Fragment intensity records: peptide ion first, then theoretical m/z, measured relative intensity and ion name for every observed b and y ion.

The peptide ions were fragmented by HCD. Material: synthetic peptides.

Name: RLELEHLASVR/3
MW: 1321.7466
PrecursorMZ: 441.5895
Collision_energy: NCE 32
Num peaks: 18
175.119 200 y1
270.192 20 b2
274.187 20 y2
341.703 170 y6++
361.219 180 y3
389.714 559 b6++
399.235 170 b3
432.257 999 y4
446.256 60 b7++
481.775 30 b8++
512.319 180 b4
525.291 20 b9++
545.341 659 y5
583.830 10 y10++
641.362 939 b5
682.399 90 y6
778.421 180 b6
811.442 20 y7

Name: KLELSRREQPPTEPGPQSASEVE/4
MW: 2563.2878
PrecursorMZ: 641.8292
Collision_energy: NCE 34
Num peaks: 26
148.060 999 y1
242.186 20 b2
247.129 260 y2
479.272 20 b12+++
522.286 110 b13+++
554.637 30 b14+++
570.828 30 b9++
573.644 180 b15+++
605.995 120 b16+++
619.354 10 b10++
648.681 140 b17+++
677.692 130 b18+++
701.371 40 b19+++
718.404 80 b12++
730.382 40 b20+++
782.926 889 b13++
806.419 20 b22+++
812.738 20 y22+++
831.452 50 b14++
859.963 769 b15++
908.489 30 b16++
972.518 150 b17++
1016.035 30 b18++
1051.553 50 b19++
1095.069 20 b20++
1159.590 100 b21++

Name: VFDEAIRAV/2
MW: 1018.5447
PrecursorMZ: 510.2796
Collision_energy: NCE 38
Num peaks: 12
118.086 10 y1
189.123 20 y2
247.144 80 b2
345.224 120 y3
362.171 40 b3
458.309 160 y4
529.346 370 y5
658.388 559 y6
675.335 30 b6
773.415 999 y7
902.473 20 b8
920.484 310 y8

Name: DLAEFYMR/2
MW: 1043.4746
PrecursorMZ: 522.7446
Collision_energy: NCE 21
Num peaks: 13
175.119 40 y1
229.118 549 b2
300.155 210 b3
306.159 50 y2
408.689 80 y6++
429.198 110 b4
465.231 20 y7++
469.223 160 y3
576.266 30 b5
616.291 410 y4
739.330 20 b6
745.334 480 y5
816.371 999 y6

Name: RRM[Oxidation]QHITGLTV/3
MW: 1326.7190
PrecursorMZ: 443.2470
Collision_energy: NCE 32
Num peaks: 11
110.071 22 immonium H
118.086 384 y1
219.134 318 y2
313.210 11 b2
363.185 110 b5++
419.727 55 b6++
470.251 77 b7++
498.761 999 b8++
555.303 571 b9++
588.303 33 b4
605.827 110 b10++

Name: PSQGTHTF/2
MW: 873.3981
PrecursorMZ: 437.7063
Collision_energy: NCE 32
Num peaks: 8
166.086 440 y1
185.092 440 b2
267.134 120 y2
304.643 340 b6++
355.167 150 b7++
404.193 240 y3
562.262 210 y5
777.353 999 y7

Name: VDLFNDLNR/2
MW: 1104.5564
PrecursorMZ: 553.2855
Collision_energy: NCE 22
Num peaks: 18
175.119 60 y1
215.103 480 b2
289.162 140 y2
328.187 519 b3
389.696 40 y6++
402.246 150 y3
446.238 699 y7++
475.255 120 b4
503.751 70 y8++
517.273 220 y4
589.298 70 b5
631.316 999 y5
704.325 30 b6
778.384 959 y6
817.409 10 b7
891.468 509 y7
931.452 20 b8
1006.495 290 y8

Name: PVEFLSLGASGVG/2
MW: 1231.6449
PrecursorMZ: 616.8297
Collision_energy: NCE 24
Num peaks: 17
175.108 285 y2
197.128 86 b2
232.129 157 y3
319.161 200 y4
326.171 200 b3
390.198 57 y5
447.220 357 y6
473.239 300 b4
560.304 185 y7
586.324 500 b5
647.336 185 y8
673.356 243 b6
786.440 143 b7
843.461 185 b8
914.498 257 b9
1001.530 171 b10
1058.552 999 b11

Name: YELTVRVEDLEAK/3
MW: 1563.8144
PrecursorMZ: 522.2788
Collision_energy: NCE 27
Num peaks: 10
147.113 20 y1
218.150 80 y2
293.113 220 b2
406.197 10 b3
460.277 50 y4
480.261 10 y8++
529.796 50 y9++
580.320 230 y10++
636.862 999 y11++
701.383 360 y12++

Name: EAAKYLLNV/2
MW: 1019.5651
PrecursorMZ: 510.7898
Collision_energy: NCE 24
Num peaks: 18
118.086 360 y1
201.087 124 b2
232.129 999 y2
272.124 21 b3
345.213 185 y3
395.229 10 b7++
400.219 21 b4
410.750 10 y7++
452.250 93 b8++
458.297 31 y4
563.282 31 b5
621.361 51 y5
676.366 144 b6
749.456 93 y6
789.451 443 b7
820.493 237 y7
891.530 31 y8
903.493 185 b8

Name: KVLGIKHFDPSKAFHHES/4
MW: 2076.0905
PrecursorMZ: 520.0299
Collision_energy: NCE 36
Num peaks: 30
106.050 295 y1
228.171 91 b2
243.110 45 y6+++
341.255 23 b3
364.162 68 y6++
372.151 386 y3
428.209 91 y7++
471.725 91 y8++
480.221 114 y12+++
509.210 159 y4
511.360 45 b5
519.808 409 b9++
520.251 999 y9++
569.323 45 b15+++
577.765 23 y10++
579.622 68 y15+++
611.851 45 b11++
615.009 23 b16+++
617.316 182 y16+++
639.455 23 b6
650.339 114 y17+++
651.299 68 y11++
656.279 114 y5
719.829 114 y12++
727.316 182 y6
855.411 68 y7
868.929 23 y15++
925.471 23 y16++
942.443 68 y8
1039.496 45 y9

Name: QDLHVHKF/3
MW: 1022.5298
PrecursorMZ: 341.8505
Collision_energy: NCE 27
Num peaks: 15
166.086 410 y1
216.124 70 y3++
244.093 20 b2
265.658 190 y4++
294.181 519 y2
334.187 999 y5++
357.177 110 b3
390.729 410 y6++
429.733 270 b7++
431.240 490 y3
448.243 470 y7++
494.236 20 b4
530.309 260 y4
667.367 120 y5
730.363 50 b6

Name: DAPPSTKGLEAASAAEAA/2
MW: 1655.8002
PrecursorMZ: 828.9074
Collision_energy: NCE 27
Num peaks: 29
161.092 271 y2
187.071 128 b2
284.124 243 b3
290.135 214 y3
361.172 143 y4
381.177 29 b4
432.209 71 y5
468.209 29 b5
498.753 86 b10++
519.241 143 y6
534.272 314 b11++
569.791 657 b12++
613.307 599 b13++
648.825 485 b14++
684.344 757 b15++
697.352 57 b7
735.875 999 y16++
748.865 414 b16++
754.373 43 b8
771.394 43 y17++
784.384 185 b17++
867.457 128 b9
996.500 214 b10
1067.537 171 b11
1138.574 271 b12
1225.606 185 b13
1296.643 157 b14
1367.680 100 b15
1373.691 57 y15

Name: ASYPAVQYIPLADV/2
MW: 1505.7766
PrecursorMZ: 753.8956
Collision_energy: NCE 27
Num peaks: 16
118.086 100 y1
159.076 20 b2
233.113 270 y2
304.150 60 y3
417.234 30 y4
419.193 20 b4
490.230 30 b5
514.287 999 y5
589.298 100 b6
627.371 100 y6
717.357 60 b7
880.420 130 b8
918.493 60 y8
993.504 190 b9
1090.557 30 b10
1203.641 40 b11